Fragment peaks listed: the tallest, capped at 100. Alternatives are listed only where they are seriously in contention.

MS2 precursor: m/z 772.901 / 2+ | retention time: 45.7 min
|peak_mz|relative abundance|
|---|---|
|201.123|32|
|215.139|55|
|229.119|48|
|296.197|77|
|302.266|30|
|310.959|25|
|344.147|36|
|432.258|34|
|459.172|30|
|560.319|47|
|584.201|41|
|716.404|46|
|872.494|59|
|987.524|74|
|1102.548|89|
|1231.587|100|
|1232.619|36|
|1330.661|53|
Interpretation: ITVEDDVGGVQGK(lac)R [good]
Calculated mass: 1543.7842 Da
Matched intensity: 85%
Cleavages seen: 8 of 13
Protein match: RAD51-associated protein 1 (RAD51AP1, Q96B01)
Residues: 157-170
Protein's organism: Homo sapiens
Residues whose order the peaks leave open: I1-T2, V7-G8, G9-V10, G12-R14
Annotation:
| m/z | ion |
|---|---|
| 432.258 | y3 |
| 560.319 | y4 |
| 716.404 | y6 |
| 872.494 | y8 |
| 987.524 | y9 |
| 1102.548 | y10 |
| 1231.587 | y11 |
| 1330.661 | y12 |
| 215.139 | b2 |
| 296.197 | b3-H2O |
| 201.123 | internal-TV |
| 229.119 | internal-VE |
| 344.147 | internal-VED |
| 459.172 | internal-VEDD |

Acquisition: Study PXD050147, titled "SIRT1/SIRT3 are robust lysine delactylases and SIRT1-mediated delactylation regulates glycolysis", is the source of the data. Biological source: Homo sapiens. HepG2 cell lysates were digested in solution with trypsin. Peptides were enriched with pan anti-Kla or pan anti-Kac antibody beads in NETN buffer, eluted with 0.1% TFA, and analysed label-free on a Q Exactive HF. Sample conditions: strain: HepG2; material: cells; health: hepatoblastoma; genotype: SIRT1 knockout; extract: lysine lactylation peptide enrichment (pan anti-Kla). The protease here was trypsin. Recorded with HCD fragmentation (instrument: Q Exactive HF).